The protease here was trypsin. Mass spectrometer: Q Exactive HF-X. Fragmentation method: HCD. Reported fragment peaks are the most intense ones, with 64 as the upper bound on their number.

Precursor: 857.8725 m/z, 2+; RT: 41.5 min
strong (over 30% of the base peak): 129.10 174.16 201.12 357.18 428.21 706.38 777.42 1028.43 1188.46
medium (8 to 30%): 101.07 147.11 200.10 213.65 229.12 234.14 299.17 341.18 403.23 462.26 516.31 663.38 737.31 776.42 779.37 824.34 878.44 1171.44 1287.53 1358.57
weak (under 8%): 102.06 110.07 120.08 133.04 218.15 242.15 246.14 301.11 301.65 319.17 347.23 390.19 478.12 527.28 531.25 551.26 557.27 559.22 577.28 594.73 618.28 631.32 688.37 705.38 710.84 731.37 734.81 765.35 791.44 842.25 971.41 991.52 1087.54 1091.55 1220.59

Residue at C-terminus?
K, that is, lysine.

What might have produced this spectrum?
DLQAVC(cam)GFSC(cam)DDLSK
ID confidence: 99%

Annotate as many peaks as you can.
| m/z | ion |
|---|---|
| 101.07 | immonium Q |
| 120.08 | immonium F |
| 129.10 | y1-H2O |
| 133.04 | immonium C(cam) |
| 147.11 | y1 |
| 200.10 | int QA |
| 201.12 | a2 |
| 229.12 | b2 |
| 234.14 | y2 |
| 242.15 | int LQ |
| 299.17 | int QAV |
| 347.23 | y3 |
| 357.18 | b3 |
| 428.21 | b4 |
| 462.26 | y4 |
| 478.12 | int SC(cam)DD |
| 527.28 | b5 |
| 577.28 | y5 |
| 594.73 | y10++ |
| 734.81 | y13-H2O++ |
| 737.31 | y6 |
| 824.34 | y7 |
| 971.41 | y8 |
| 1028.43 | y9 |
| 1171.44 | y10-NH3 |
| 1188.46 | y10 |
| 1287.53 | y11 |
| 1358.57 | y12 |

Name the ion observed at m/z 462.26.
m/z 462.26 is y4: the last 4 residues (DLSK), charge 1+.

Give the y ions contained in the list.
y1, y2, y3, y4, y5, y6, y7, y8, y9, y10, y11 and y12.

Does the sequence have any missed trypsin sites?
The peptide contains none.